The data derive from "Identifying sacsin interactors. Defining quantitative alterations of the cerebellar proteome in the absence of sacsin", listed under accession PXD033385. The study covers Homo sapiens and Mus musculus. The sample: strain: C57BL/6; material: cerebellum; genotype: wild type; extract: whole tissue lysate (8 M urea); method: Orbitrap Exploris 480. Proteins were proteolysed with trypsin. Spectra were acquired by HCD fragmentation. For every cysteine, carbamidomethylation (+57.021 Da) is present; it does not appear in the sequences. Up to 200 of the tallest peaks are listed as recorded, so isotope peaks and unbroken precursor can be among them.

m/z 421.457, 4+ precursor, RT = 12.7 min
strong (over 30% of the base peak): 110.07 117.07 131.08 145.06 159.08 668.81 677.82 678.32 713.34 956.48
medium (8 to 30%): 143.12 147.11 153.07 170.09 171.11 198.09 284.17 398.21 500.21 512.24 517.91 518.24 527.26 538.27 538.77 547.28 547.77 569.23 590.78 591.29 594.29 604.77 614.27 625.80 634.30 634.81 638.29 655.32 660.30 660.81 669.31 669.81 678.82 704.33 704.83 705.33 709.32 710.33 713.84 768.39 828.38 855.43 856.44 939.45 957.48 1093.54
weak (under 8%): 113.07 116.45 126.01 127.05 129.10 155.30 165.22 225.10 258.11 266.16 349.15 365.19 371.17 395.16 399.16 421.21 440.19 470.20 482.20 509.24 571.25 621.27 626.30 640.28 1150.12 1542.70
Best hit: LGSASSSHTSIQENHK (99%)
Mods: none | Molecular formula: C68H111N23O27 | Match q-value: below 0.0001 | From protein: Calcium/calmodulin-dependent protein kinase type IV (Camk4, P08414) | Protein's organism: Mus musculus | Measured neutral mass: 1681.799 Da | Order taken from the database: L1-G2
Marked peaks: 147.11 is y(1) +K, 284.17 is y(2) +H, 398.21 is y(3) +N, 527.26 is y(4) +E, 655.32 is y(5) +Q, 768.39 is y(6) +I, 855.43 is y(7) +S, 956.48 is y(8) +T, 1093.54 is y(9) +H, 547.28 is y(9)++, 365.19 is y(9)+++, 590.78 is y(10)++ +S, 634.30 is y(11)++ +S, 677.82 is y(12)++ +S, 713.34 is y(13)++ +A, 171.11 is b(2) +LG, 828.38 is b(9), 129.10 is y(1)-H2O, 509.24 is y(4)-H2O, 638.29 is y(5)-NH3, 939.45 is y(8)-NH3, 538.27 is y(9)-H2O++, 538.77 is y(9)-NH3++, 625.80 is y(11)-NH3++, 668.81 is y(12)-H2O++, 704.33 is y(13)-H2O++, 709.32 is b(8)-H2O, 143.12 is a(2), 117.07 is int GS-CO, 127.05 is int GS-H2O, 131.08 is int SA-CO, 145.06 is int GS, 159.08 is int SA, 225.10 is int SH, 258.11 is int QE, 399.16 is int SSSH, 110.07 is immonium H, 591.29 is y(10)++ iso1, 626.30 is y(11)-NH3++ iso1, 634.81 is y(11)++ iso1, 669.31 is y(12)-H2O++ iso1, 669.81 is y(12)-H2O++ iso2, 678.32 is y(12)++ iso1, 678.82 is y(12)++ iso2, 704.83 is y(13)-H2O++ iso1, 705.33 is y(13)-H2O++ iso2, 710.33 is b(8)-H2O iso1, 713.84 is y(13)++ iso1